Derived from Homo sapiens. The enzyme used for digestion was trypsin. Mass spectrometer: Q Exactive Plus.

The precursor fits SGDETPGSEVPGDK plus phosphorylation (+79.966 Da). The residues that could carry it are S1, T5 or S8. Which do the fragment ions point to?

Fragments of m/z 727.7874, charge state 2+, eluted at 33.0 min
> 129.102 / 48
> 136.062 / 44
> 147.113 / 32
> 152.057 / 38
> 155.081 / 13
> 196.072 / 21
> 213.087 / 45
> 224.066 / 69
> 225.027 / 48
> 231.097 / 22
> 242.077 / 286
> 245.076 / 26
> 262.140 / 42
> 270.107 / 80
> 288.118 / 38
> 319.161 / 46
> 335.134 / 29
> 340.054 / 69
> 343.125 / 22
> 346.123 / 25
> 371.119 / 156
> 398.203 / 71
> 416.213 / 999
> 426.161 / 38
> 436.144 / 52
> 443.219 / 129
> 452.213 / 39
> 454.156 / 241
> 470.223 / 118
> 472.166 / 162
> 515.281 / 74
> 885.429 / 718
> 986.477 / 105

When tested against b2 at 225.027, b3 at 340.054 and y10 at 986.477, the placement at S1 holds and the placement at T5 does not. The evidence from y9^2+ at 443.219, y9 at 885.429 and y10 at 986.477 fits S1 and not S8. The modification resides on S1; written in full, S(ph)GDETPGSEVPGDK.

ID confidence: high, 99%
Interpreted peaks: 129.102: y1-H2O | 147.113: y1 | 155.081: internal-PG | 213.087: internal-ET-H2O | 225.027: b2 | 231.097: internal-ET | 242.077: b3-H3PO4 | 245.076: internal-DE | 262.140: y2 | 270.107: internal-PGD | 319.161: y3 | 340.054: b3 | 346.123: internal-DET | 371.119: b4-H3PO4 | 398.203: y4-H2O | 416.213: y4 | 443.219: y9^2+ | 470.223: internal-PGSEV | 472.166: b5-H3PO4 | 515.281: y5 | 885.429: y9 | 986.477: y10